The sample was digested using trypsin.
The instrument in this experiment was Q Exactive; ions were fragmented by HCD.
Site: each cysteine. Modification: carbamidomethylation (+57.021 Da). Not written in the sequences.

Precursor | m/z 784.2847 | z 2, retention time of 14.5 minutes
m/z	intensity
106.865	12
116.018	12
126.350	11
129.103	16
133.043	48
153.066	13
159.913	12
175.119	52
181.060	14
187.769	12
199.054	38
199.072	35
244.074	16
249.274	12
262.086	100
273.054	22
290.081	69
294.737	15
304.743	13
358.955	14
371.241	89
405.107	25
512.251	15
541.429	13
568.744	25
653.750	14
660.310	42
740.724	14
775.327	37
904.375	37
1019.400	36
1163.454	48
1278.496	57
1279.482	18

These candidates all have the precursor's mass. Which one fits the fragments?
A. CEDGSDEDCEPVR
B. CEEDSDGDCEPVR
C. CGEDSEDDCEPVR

CEDGSDEDCEPVR, listed as A.

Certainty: 0.99
Annotation:
175.119  y1+ +R
371.241  y3+ +PV
660.310  y5+ +CE
775.327  y6+ +D
904.375  y7+ +E
1019.400  y8+ +D
1163.454  y10+ +GS
1278.496  y11+ +D
290.081  b2+ +CE
405.107  b3+ +D
133.043  a1+
262.086  a2+